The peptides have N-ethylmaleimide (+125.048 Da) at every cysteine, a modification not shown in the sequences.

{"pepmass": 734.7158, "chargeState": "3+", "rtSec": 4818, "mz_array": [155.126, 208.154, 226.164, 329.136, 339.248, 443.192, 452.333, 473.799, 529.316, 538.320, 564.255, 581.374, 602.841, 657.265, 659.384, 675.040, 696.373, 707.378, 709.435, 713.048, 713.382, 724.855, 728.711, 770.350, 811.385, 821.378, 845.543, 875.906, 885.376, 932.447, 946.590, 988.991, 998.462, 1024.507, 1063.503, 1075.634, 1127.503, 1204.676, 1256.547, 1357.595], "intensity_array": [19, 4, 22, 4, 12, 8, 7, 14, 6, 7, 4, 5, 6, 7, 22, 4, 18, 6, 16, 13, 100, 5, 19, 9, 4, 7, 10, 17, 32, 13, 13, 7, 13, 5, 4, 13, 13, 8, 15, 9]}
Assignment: DR(+10.01)NNM(+15.99)LDLEETK(+8.01)QEILAK(+8.01) - very strong
Formula: C72[13C]18H154N18[15N]8O34S; Monoisotopic mass: 2201.1208 Da; Mass error: +2.2 ppm; Protein: Nuclear autoantigenic sperm protein homolog (Nasp, Q9I7K6); Protein positions: 373-390; Taxon: Drosophila melanogaster
What each peak is:
- 155.13: y1
- 226.16: y2
- 339.25: y3
- 452.33: y4
- 581.37: y5
- 709.44: y6
- 845.54: y7
- 946.59: y8
- 473.80: y8^2+
- 1075.63: y9
- 538.32: y9^2+
- 1204.68: y10
- 602.84: y10^2+
- 659.38: y11^2+
- 696.37: y17^3+
- 657.27: b5
- 329.14: b5^2+
- 770.35: b6
- 885.38: b7
- 443.19: b7^2+
- 998.46: b8
- 1127.50: b9
- 564.26: b9^2+
- 1256.55: b10
- 1357.60: b11
- 811.39: b13^2+
- 875.91: b14^2+
- 932.45: b15^2+
- 988.99: b16^2+
- 1024.51: b17^2+
- 208.15: y2-H2O
- 529.32: y9-H2O^2+
- 821.38: b7-CH4SO
- 1063.50: b9-CH4SO
- 713.38: prec-CH4SO^3+
- 728.71: prec-H2O^3+

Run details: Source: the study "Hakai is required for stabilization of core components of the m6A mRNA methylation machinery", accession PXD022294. This sample is of Drosophila melanogaster origin. Recorded for this sample: strain: S2R+; material: cells; silac mix: Hakai knockdown (heavy) vs lacZ control knockdown (light), forward. Enzymatic digestion was performed using trypsin. Run on Q Exactive Plus, fragmented with HCD.